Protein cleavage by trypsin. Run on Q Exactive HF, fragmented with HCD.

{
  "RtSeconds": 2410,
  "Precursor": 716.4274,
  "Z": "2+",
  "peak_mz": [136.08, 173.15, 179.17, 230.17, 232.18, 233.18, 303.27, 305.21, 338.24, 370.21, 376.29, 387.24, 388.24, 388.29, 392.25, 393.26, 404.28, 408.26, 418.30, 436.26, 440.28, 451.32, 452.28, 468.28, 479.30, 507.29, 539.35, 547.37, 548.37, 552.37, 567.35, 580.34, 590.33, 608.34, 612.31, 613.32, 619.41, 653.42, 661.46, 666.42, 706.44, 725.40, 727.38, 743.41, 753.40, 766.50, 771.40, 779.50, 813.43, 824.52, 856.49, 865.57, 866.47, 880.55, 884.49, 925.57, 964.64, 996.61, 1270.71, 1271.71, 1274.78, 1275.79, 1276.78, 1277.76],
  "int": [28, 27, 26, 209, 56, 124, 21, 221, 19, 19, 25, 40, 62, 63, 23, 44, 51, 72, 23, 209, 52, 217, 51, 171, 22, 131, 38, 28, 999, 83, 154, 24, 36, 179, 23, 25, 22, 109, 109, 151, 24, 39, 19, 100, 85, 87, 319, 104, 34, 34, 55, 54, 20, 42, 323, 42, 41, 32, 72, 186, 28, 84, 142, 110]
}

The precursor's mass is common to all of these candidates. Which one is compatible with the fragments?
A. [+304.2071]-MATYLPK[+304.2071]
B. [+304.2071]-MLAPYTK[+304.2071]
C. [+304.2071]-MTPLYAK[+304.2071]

Answer: A

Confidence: 90%
Ions assigned: [(136.08, "immonium Y"), (305.21, "tag ion"), (408.26, "a1"), (436.26, "b1"), (451.32, "y1"), (479.30, "a2"), (507.29, "b2"), (548.37, "y2"), (580.34, "a3"), (590.33, "b3-H2O"), (608.34, "b3"), (661.46, "y3"), (743.41, "a4"), (753.40, "b4-H2O"), (771.40, "b4"), (824.52, "y4"), (856.49, "a5"), (884.49, "b5"), (925.57, "y5"), (996.61, "y6")]